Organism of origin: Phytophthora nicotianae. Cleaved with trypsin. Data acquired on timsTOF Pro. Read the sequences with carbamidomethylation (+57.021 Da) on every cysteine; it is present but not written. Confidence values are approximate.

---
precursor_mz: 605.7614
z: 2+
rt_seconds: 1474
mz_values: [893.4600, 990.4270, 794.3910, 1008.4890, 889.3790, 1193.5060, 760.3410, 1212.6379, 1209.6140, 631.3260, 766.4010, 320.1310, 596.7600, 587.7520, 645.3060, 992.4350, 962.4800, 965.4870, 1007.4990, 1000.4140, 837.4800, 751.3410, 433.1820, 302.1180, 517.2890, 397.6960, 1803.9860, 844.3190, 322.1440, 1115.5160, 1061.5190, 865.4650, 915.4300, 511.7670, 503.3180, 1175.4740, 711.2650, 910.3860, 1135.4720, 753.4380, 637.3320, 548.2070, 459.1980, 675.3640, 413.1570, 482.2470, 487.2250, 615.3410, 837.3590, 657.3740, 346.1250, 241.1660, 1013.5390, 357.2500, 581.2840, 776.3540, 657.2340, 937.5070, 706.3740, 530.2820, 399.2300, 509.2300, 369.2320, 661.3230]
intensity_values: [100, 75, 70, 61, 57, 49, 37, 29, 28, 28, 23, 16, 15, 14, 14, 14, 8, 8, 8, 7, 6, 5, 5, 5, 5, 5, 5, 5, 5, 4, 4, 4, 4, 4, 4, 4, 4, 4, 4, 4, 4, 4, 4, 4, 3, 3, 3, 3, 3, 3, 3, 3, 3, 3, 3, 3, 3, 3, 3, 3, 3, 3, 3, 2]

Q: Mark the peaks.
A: y4+ at 482.25, y5+ +Y at 645.31, y6+ +D at 760.34, y7+ +E at 889.38, y8+ +T at 990.43, b3+ +GYT at 322.14, y9-H2O+ at 1135.47, b4-H2O+ at 433.18, b5-H2O+ at 548.21, b6-H2O+ at 711.27, parent-H2O++ at 596.76, internal TED at 346.13

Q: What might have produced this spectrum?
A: GYTEDYFGMK
P(correct): 99%

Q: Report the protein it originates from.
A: ABC transporter G family member 29 (AM587_10013704, A0A0W8BP81), residues 1323 to 1332; it is shared, with other genes numbering 5.

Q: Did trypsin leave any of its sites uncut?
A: No, none.